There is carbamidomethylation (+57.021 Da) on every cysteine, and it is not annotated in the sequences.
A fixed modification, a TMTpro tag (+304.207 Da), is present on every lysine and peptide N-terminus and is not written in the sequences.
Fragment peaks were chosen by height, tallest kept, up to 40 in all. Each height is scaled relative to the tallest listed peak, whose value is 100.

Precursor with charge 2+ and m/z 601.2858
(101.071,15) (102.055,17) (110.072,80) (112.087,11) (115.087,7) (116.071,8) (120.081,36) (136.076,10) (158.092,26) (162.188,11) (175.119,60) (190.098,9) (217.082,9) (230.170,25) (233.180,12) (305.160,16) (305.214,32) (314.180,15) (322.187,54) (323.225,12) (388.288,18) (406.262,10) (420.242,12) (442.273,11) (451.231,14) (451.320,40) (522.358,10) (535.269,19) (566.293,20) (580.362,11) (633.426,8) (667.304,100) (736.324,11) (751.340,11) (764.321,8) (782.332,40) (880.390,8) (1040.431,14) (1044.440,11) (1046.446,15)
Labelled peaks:
ion	m/z
y1 +R	175.119
y2 +F	322.187
y3 +E	451.231
y5 +SE	667.304
y6 +N[Deamidated]	782.332
b1 +D	420.242
b2 +N[Deamidated]	535.269
b4 +SE	751.340
b5 +E	880.390
y1-NH3	158.092
y2-NH3	305.160
y6-H2O	764.321
int(SE)	217.082
immonium E	102.055
immonium R-NH3	112.087
immonium F	120.081
intact tag	305.214
Possible identities: {"DN[Deamidated]SEEFR": 0.99}
Modifications: deamidation on N2
Chemical formula: C44[13C]7H77N11[15N]2O20
Calculated mass: 1200.5583 Da
Bond coverage: 5 of 6
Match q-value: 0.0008
Protein: Ataxin-2-like protein (ATXN2L, Q8WWM7)
Taxon: Homo sapiens
Observed mass: 1200.557 Da

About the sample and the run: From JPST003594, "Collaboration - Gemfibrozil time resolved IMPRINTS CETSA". Source species: Homo sapiens. Conditions of this sample: strain: PC3; fraction: 12. The digesting enzyme was trypsin. MS instrument: Q Exactive | fragmentation: HCD.